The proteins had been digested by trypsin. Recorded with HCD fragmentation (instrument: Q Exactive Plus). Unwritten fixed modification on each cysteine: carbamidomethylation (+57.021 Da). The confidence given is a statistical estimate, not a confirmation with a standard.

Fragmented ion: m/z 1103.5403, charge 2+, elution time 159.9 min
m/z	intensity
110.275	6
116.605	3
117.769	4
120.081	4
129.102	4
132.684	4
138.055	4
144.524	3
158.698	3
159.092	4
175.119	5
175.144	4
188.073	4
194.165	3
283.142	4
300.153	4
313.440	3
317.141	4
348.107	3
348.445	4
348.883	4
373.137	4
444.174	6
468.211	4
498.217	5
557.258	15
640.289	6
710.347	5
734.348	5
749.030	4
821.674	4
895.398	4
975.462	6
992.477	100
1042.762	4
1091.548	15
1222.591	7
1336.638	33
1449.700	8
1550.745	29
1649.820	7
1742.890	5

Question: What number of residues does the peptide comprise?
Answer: The peptide is 21 residues long.

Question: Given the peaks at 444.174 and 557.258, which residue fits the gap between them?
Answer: Gap of 113.084 observed, consistent with residue mass 113.084 for leucine or isoleucine (L/I).

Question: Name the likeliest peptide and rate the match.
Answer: {"GAEDALVTLNMVPGQSVYGER": "secure"}

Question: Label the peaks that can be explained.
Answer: {"y1": 175.119, "y6": 710.347, "y9": 992.477, "y10": 1091.548, "y11": 1222.591, "y12": 1336.638, "y13": 1449.700, "y14": 1550.745, "y15": 1649.820, "b4": 373.137, "b5": 444.174, "b6": 557.258, "y9-NH3": 975.462, "PGQ internal": 283.142, "DAL internal": 300.153}

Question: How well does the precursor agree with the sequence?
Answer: The calculated m/z comes out at 1103.5441, for an error of -3.4 ppm.

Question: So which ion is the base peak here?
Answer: m/z 992.477: y9, the last 9 residues (PGQSVYGER), charge 1+.